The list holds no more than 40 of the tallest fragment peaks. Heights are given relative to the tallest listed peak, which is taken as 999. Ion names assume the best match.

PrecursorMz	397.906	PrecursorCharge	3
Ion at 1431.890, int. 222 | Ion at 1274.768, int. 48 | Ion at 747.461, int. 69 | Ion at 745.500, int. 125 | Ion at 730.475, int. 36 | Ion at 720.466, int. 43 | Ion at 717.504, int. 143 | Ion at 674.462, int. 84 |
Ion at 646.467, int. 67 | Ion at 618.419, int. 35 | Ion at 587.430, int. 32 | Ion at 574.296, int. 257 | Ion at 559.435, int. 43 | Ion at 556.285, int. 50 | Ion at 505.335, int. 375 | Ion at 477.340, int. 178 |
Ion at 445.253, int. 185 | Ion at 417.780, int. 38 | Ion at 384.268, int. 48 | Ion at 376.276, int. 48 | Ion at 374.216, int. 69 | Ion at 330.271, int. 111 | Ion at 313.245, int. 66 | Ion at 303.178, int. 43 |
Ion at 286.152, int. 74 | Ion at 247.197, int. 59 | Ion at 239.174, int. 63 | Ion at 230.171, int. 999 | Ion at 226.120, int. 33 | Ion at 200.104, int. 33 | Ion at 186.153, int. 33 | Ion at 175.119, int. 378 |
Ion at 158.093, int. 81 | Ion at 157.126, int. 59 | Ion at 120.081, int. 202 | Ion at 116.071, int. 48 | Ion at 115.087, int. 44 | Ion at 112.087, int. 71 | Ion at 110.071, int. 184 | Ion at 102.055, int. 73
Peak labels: E immonium at 102.055, R-NH3 immonium at 112.087, F immonium at 120.081, y1-NH3 at 158.093, y1 at 175.119, internal AQ at 200.104, tag ion at 230.171, y2-NH3 at 286.152, y2 at 303.178, a1 at 330.271, y3 at 374.216, y4 at 445.253, a2 at 477.340, b2 at 505.335, y5-H2O at 556.285, y5 at 574.296, b3 at 618.419, b4 at 747.461
Putative peptide: K[TMT6plex]FIEAAQR
Assignment confidence: 95%
Lower-ranked matches: none found
Mods: a TMT 6/10/11-plex tag on K1
Monoisotopic mass: 1190.6974 Da
Share of listed intensity explained: 68%
Cleavages seen: 6 of 7
Protein match: COP9 signalosome complex subunit 4 (COPS4, Q9BT78)
Protein's organism: Homo sapiens
Measured neutral mass: 1190.696 Da

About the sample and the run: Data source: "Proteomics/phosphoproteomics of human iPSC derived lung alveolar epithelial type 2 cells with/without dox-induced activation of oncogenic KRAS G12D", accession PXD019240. This one is from Homo sapiens. Sample details: strain: iPSC line with NKX2-1 GFP and SFTPC tdTomato reporters; material: iPSC-derived alveolar epithelial type 2 cells; genotype: doxycycline-inducible KRAS G12D in AAVS1; extract: whole proteome; tmt mix: doxycycline vs vehicle. The sample was digested using trypsin. For these measurements the instrument was Q Exactive HF-X. Processing: isotope clusters collapsed and converted to charge 1; other peaks left as measured.